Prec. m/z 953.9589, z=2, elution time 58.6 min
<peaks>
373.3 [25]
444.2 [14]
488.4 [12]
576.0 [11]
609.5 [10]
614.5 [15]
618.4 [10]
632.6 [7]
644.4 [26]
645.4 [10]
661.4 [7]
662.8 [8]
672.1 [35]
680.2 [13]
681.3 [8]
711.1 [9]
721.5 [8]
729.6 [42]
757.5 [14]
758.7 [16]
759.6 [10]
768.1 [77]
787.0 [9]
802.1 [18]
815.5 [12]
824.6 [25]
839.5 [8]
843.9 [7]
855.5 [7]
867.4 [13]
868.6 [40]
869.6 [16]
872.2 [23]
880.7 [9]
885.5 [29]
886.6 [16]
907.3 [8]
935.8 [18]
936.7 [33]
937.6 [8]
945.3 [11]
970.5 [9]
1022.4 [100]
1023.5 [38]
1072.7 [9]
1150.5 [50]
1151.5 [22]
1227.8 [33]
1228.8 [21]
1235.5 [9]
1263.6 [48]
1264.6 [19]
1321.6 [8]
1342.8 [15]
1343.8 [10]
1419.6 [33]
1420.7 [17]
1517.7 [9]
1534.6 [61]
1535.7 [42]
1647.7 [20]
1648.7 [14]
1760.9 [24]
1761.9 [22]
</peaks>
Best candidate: YGNDDDRADQIGVDLLK (99%)
Mods: none; Theoretical neutral mass: 1905.9068 Da; Precursor mass error: -1.9 ppm; Intensity explained: 79%; Cleavages seen: 13 of 16; Taxon: Butyrivibrio fibrisolvens; Order not shown by the fragments: Y1-G2, R7-A8, G12-V13
Labelled peaks:
y3 373.3
y4 488.4
b10^2 576.0
y11^2 614.5
b11^2 632.6
y6 644.4
y6 iso1 645.4
y12-H2O^2 662.8
y12^2 672.1
b6 680.2
y13^2 729.6
y7 757.5
b14^2 768.1
y14^2 787.0
b15^2 824.6
y15^2 843.9
y8-NH3 868.6
y8-NH3 iso1 869.6
y8 885.5
y8 iso1 886.6
b8 907.3
b9 1022.4
b9 iso1 1023.5
b10 1150.5
b10 iso1 1151.5
y11 1227.8
y11 iso1 1228.8
a11 1235.5
b11 1263.6
b11 iso1 1264.6
y12 1342.8
y12 iso1 1343.8
b13 1419.6
b13 iso1 1420.7
b14-NH3 1517.7
b14 1534.6
b14 iso1 1535.7
b15 1647.7
b15 iso1 1648.7
b16 1760.9
b16 iso1 1761.9

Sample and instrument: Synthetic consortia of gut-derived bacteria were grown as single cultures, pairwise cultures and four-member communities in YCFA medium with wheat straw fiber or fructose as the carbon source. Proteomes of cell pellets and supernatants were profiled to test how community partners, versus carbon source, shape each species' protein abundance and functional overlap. Recorded for this sample: medium: YCFA medium. Cleaved with trypsin. Fragmentation type: CID. Expect fragment mass errors of up to 0.5 m/z.